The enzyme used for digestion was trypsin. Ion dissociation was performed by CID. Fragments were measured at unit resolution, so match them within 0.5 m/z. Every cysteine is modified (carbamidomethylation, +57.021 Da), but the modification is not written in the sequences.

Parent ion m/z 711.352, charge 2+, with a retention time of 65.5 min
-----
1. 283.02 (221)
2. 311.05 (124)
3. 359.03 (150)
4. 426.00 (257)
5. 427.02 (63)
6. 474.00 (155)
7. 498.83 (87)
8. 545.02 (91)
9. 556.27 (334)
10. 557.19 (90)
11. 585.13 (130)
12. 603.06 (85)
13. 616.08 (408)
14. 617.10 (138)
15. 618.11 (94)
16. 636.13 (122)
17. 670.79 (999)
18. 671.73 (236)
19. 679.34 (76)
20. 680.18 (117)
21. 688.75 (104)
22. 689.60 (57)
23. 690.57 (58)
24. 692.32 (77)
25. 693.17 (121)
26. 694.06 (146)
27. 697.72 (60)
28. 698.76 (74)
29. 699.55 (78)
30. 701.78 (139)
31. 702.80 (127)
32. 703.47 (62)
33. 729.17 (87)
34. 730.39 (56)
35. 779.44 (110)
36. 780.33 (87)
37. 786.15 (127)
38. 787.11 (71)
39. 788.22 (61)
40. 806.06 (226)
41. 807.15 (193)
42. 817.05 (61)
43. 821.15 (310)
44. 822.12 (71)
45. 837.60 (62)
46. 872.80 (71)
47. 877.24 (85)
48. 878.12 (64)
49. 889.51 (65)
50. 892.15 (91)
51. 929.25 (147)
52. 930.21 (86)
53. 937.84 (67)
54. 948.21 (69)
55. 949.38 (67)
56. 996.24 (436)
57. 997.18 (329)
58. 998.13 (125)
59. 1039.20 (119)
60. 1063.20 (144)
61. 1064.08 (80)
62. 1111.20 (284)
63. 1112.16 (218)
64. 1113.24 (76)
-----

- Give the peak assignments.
  y3 359.03, y4 474.00, y5 545.02, y6 616.08, y7 729.17, y8 786.15, y10 996.24, y10++ 498.83, y11 1111.20, y11++ 556.27, b2 311.05, b3 426.00, b5 636.13, b6 693.17, b7 806.06, b8 877.24, b9 948.21, b10 1063.20, a2 283.02, b3 13C 427.02, y6 13C 617.10, y8 13C 787.11, y10 13C 997.18, b10 13C 1064.08, y11 13C 1112.16

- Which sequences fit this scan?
  1. YFDPLGLAADPDK [secure]